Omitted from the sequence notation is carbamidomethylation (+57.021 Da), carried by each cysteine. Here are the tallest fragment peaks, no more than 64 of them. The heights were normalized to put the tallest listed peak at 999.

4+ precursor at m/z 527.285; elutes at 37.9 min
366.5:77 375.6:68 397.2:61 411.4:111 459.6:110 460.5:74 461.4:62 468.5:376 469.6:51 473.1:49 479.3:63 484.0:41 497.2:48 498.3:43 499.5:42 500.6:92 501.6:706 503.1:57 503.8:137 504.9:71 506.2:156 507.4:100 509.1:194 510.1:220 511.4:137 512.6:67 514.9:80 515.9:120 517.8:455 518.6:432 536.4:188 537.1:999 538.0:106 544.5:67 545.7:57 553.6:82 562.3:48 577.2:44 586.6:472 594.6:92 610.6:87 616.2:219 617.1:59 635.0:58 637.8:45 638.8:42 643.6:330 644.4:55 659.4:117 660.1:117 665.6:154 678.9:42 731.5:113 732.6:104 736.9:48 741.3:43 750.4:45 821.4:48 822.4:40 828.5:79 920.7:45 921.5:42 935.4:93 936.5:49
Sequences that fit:
* IM(ox)R(+6)PDDANVAGNVHGGTILK(+6): 0.98
Calculated mass: 2105.1090 Da
Explained intensity: 50%
Backbone bonds with an ion: 8 of 19
Source protein: Cytosolic acyl coenzyme A thioester hydrolase (Acot7, Q91V12)
Location: 60-79
Organism: Mus musculus
Order not shown by the fragments: I1-M2, R3-D6, G11-V13, G15-K20
What each peak is: {"b7++": 411.4, "b8++": 468.5, "y10++": 501.6, "b9++": 517.8, "y11++ or y5": 537.1, "b10++": 553.6, "y12++": 586.6, "y6": 594.6, "y18+++": 616.2, "y13++": 643.6, "y14++": 678.9, "y7": 731.5, "b6": 750.4, "b7": 821.4, "b8": 935.4, "b8 13C": 936.5}

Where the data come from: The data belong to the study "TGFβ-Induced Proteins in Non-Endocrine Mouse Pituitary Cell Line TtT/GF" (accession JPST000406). Origin (species): Mus musculus. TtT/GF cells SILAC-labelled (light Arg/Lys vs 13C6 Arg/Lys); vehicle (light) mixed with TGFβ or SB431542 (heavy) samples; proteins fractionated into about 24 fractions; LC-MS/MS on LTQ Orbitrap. Experimental condition: strain: TtT/GF; material: cultured cells; silac mix: vehicle (light) and TGFβ (heavy); fraction: fraction 16. Digestion was done with trypsin. Spectrometer: LTQ Orbitrap. Fragment masses are of low resolution, good to about 0.5 m/z.